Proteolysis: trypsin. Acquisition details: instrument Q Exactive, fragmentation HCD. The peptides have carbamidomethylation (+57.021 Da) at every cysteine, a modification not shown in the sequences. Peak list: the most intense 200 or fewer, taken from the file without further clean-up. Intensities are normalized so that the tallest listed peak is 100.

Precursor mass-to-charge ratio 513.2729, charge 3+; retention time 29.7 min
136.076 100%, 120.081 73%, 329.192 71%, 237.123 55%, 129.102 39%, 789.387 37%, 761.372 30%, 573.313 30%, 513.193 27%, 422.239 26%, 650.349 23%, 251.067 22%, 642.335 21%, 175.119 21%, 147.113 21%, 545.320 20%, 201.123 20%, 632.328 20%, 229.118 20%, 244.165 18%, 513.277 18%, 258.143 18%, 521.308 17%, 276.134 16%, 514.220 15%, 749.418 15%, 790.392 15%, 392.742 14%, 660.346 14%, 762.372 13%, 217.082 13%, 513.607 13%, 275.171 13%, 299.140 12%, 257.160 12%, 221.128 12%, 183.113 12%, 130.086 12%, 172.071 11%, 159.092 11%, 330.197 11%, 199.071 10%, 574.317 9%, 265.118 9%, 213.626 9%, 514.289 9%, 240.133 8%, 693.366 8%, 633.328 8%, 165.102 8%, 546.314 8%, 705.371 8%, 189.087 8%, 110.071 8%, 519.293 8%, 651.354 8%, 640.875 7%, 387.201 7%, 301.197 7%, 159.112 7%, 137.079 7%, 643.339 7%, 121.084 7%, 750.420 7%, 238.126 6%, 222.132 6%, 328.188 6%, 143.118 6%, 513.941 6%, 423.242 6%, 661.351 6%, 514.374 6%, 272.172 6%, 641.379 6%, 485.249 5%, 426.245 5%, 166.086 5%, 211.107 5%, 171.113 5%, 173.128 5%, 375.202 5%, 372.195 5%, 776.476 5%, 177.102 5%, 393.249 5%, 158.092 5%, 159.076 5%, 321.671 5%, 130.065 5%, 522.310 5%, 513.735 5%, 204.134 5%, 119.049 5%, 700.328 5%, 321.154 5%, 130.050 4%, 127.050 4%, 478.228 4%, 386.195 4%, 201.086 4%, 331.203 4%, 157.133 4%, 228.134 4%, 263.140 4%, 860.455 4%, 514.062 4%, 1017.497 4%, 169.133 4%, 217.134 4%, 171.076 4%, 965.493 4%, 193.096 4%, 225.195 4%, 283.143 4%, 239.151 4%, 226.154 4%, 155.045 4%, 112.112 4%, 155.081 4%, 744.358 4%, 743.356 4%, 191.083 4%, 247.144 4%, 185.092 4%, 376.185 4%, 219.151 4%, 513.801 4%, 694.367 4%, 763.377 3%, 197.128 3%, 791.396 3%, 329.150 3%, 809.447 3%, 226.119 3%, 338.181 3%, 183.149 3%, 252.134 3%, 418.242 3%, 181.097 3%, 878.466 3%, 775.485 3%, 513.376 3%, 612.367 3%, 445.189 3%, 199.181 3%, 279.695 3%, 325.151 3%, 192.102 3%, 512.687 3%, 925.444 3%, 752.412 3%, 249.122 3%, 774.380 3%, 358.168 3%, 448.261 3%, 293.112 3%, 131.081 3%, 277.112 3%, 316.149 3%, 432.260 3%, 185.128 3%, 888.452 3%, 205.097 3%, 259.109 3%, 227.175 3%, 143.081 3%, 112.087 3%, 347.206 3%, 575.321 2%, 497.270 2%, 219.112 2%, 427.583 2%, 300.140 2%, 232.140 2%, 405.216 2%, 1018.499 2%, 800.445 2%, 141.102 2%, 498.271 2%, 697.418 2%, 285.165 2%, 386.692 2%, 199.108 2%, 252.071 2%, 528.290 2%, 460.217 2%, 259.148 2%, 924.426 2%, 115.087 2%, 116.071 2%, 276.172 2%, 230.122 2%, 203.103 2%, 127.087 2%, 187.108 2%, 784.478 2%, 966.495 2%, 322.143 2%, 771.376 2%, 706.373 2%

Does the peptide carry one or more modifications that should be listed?
No, none.

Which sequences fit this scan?
RTAPFSEVEVFQK
Est. probability: 0.99
Could also be: nothing close

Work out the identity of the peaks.
112.087 = immonium R-17; 120.081 = immonium F; 121.084 = immonium F 13C; 129.102 = y1-18; 130.086 = y1-17; 147.113 = y1; 165.102 = b3^2; 213.626 = b4^2; 257.160 = y2-18; 258.143 = y2-17; 259.148 = y2-17 13C; 275.171 = y2; 276.172 = y2 13C; 301.197 = a3; 316.149 = int(SEV); 321.671 = b6-18^2; 328.188 = int(VEV); 329.192 = b3; 330.197 = b3 13C; 331.203 = b3 13C2; 375.202 = int(VFQ); 376.185 = int(EVF); 386.195 = b7-18^2; 405.216 = y3-17; 422.239 = y3; 423.242 = y3 13C; 426.245 = b4; 445.189 = int(SEVE); 521.308 = y4; 522.310 = y4 13C; 545.320 = a5; 573.313 = b5; 574.317 = b5 13C; 575.321 = b5 13C2; 642.335 = b6-18; 643.339 = b6-18 13C; 650.349 = y5; 651.354 = y5 13C; 660.346 = b6; 661.351 = b6 13C; 749.418 = y6; 750.420 = y6 13C; 771.376 = b7-18; 789.387 = b7; 790.392 = b7 13C; 791.396 = b7 13C2; 860.455 = y7-18; 878.466 = y7; 888.452 = b8; 965.493 = y8; 966.495 = y8 13C; 1017.497 = b9; 1018.499 = b9 13C

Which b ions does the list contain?
b3, b4, b5, b6, b7, b8 and b9.

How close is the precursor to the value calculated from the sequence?
The calculated m/z equals 513.2718; accordingly, the error equals +2.1 ppm.

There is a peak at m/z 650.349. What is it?
m/z 650.349 corresponds to y5, i.e. the last 5 residues (EVFQK), charge 1+.